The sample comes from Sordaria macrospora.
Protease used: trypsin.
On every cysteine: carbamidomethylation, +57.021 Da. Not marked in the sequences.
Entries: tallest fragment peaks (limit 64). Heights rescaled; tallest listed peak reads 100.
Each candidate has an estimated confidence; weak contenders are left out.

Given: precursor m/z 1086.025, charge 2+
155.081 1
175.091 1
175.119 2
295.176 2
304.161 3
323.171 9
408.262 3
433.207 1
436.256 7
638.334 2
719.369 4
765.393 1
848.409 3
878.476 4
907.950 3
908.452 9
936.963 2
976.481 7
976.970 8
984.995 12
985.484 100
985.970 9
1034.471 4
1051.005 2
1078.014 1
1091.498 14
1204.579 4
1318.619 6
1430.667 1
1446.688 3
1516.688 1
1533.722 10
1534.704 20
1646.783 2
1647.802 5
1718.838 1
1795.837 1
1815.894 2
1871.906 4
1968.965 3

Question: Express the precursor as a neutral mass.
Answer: The expression (m/z − 1.00728) × 2 evaluates to 2170.035 Da.

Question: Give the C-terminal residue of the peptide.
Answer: Arginine (R)

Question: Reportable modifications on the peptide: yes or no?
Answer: No, none to report.

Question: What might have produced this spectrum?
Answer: AMPGPAISQNIGGEEGTKEER
Estimated confidence: 0.99

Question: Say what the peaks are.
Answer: 175.12 y1; 304.16 y2; 433.21 y3; 719.37 y6; 848.41 y7; 1034.47 y9; 1091.50 y10; 1204.58 y11; 1318.62 y12; 1446.69 y13; 1533.72 y14; 1646.78 y15; 907.95 y17++; 1871.91 y18; 1968.97 y19; 985.00 y19++; 638.33 b7; 1516.69 y14-NH3; 976.48 y19-NH3++; 175.09 a2; 323.17 internal PGPA; 436.26 internal PGPAI

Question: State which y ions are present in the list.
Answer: y1, y2, y3, y6, y7, y9, y10, y11, y12, y13, y14, y15, y17, y18 and y19.